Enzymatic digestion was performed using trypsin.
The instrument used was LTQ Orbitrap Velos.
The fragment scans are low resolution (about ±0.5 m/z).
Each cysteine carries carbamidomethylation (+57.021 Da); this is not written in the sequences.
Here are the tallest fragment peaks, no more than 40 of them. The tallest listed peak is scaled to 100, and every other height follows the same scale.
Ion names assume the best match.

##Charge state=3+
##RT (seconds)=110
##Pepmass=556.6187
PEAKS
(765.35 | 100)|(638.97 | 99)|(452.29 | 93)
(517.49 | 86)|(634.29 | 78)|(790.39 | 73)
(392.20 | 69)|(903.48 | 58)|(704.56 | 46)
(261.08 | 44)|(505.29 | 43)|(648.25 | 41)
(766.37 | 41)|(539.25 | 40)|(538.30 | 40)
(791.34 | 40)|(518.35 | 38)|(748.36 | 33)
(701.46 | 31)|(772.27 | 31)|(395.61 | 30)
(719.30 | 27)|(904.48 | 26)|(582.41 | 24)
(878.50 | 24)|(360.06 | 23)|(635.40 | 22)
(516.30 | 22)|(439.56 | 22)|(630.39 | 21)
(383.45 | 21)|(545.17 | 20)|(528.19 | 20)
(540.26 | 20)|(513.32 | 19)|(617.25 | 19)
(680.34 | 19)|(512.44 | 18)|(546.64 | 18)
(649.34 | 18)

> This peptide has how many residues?
It has 15 residues.

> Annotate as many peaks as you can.
y6 = 765.35, b12++ = 638.97, b9++ = 452.29, y5 = 634.29, b8 = 790.39, y3 = 392.20, b9 = 903.48, b13++ = 704.56, y2 = 261.08, y4 = 505.29, b6 = 648.25, y6 iso1 = 766.37, b8 iso1 = 791.34, b8++ = 395.61, b7 = 719.30, b9 iso1 = 904.48, b11++ = 582.41, y7 = 878.50, b7++ = 360.06, y5 iso1 = 635.40, y7++ = 439.56, y6++ = 383.45, y5-NH3 = 617.25, b6 iso1 = 649.34

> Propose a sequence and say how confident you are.
  TFNTAIAAIMELMNK (99%)

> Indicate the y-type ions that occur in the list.
y2, y3, y4, y5, y6 and y7.